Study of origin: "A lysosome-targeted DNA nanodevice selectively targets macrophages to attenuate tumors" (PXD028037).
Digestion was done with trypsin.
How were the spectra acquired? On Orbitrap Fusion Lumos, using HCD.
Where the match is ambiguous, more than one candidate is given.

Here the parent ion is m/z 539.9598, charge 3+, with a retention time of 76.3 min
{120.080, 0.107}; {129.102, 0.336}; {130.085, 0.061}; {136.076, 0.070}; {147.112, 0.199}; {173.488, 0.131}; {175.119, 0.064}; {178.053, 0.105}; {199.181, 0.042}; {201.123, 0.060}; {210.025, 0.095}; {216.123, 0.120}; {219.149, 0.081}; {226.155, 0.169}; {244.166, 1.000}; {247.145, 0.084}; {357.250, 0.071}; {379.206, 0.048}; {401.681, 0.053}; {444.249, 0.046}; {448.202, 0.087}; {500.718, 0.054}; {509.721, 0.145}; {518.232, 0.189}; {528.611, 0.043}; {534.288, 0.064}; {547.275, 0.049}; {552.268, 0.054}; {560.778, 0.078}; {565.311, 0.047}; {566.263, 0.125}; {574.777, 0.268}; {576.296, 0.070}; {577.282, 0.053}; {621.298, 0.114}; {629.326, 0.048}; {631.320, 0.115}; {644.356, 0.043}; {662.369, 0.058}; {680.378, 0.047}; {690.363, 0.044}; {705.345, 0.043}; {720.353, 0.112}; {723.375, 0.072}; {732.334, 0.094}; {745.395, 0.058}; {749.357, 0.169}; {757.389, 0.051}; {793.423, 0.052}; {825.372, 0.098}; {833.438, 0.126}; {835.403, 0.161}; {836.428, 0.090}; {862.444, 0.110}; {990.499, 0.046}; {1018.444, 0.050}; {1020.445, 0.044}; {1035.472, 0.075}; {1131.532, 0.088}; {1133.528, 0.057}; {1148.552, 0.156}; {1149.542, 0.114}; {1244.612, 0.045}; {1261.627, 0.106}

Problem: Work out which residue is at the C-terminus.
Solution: Lysine (K)

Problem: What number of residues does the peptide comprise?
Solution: The peptide is 13 residues long.

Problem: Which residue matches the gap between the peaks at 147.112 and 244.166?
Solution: A gap of 97.054 fits proline (P), residue mass 97.053.

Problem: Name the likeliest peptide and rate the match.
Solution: KYFHENSELLIPK (99%)

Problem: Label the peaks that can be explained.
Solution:
mz,ion
244.166,y2
129.102,y1-H2O
574.777,b9^2+
147.112,y1
518.232,b8^2+
226.155,y2-H2O
1148.552,b9
509.721,b8-NH3^2+
566.263,b9-NH3^2+
631.320,b10^2+
120.080,immonium F
1261.627,b10
1131.532,b9-NH3
448.202,internal YFH
1035.472,b8
357.250,y3
136.076,immonium Y
576.296,b4
534.288,prec-NH3^3+
130.085,y1-NH3
745.395,y12^2+
401.681,b6-NH3^2+
1018.444,b8-NH3
1244.612,b10-NH3
705.345,b5

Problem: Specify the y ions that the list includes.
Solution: y1, y2, y3 and y12.

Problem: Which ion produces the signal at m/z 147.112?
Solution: The signal at m/z 147.112 corresponds to y1, namely the last residue (K), charge 1+.

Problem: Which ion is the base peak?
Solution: The ion observed at m/z 244.166 is y2. It represents the last 2 residues (PK), charge 1+.